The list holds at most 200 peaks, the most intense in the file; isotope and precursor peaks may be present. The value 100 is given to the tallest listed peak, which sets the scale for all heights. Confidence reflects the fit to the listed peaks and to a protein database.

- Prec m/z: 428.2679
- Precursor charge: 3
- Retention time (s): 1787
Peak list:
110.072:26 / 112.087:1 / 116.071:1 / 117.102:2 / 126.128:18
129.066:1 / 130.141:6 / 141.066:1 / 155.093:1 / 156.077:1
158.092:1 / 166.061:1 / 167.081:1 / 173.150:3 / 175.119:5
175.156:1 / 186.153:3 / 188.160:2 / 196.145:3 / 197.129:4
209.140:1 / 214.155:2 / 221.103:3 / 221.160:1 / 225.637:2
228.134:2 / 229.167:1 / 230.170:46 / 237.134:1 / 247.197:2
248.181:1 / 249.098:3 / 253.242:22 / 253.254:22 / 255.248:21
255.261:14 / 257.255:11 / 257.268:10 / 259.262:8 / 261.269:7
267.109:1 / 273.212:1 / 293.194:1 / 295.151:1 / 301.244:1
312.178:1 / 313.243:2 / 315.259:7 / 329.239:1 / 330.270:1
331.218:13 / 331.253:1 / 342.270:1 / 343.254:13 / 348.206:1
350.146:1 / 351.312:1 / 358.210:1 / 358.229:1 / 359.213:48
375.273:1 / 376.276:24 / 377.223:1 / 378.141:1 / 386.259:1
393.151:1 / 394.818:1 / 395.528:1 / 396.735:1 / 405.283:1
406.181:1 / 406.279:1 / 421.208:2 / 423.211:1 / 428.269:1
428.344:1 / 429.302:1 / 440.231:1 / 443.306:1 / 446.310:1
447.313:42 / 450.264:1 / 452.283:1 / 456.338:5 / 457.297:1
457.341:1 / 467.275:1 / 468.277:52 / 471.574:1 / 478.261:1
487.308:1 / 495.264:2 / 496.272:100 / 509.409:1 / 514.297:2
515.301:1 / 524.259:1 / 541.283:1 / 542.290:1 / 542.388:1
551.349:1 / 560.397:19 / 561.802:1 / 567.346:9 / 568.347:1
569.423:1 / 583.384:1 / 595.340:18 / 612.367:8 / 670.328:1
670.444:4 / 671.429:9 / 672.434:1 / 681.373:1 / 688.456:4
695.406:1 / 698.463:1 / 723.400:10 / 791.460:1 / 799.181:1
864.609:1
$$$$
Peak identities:
110.072 → H immonium
126.128 → tag reporter
130.141 → tag reporter
209.140 → int. HV-CO
228.134 → int. VQ
230.170 → whole tag
237.134 → int. HV
331.218 → a1
359.213 → b1
376.276 → y1
428.269 → prec^3
429.302 → y2-H2O
447.313 → y2
468.277 → a2
478.261 → b2-H2O
496.272 → b2
542.388 → y3-H2O
560.397 → y3
567.346 → a3
568.347 → a3 13C
595.340 → b3
670.444 → y4-H2O
671.429 → y4-NH3
672.434 → y4-NH3 13C
688.456 → y4
695.406 → a4
723.400 → b4
Leading candidate: (tmt)-EHVQLAK(tmt) (99%)
Mods: a TMT 6/10/11-plex tag on the N-terminus and a TMT 6/10/11-plex tag on K7; Molecular formula: C52[13C]8H101N13[15N]2O15; Calculated monoisotopic mass: 1281.7811 Da; Matched intensity: 66%; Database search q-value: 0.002; Precursor neutral mass: 1281.782 Da

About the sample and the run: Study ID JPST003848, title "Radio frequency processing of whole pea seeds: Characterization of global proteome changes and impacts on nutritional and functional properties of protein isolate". Material from Lathyrus oleraceus subsp. oleraceus was analysed. Proteolysis: trypsin. Spectra were acquired on Q Exactive.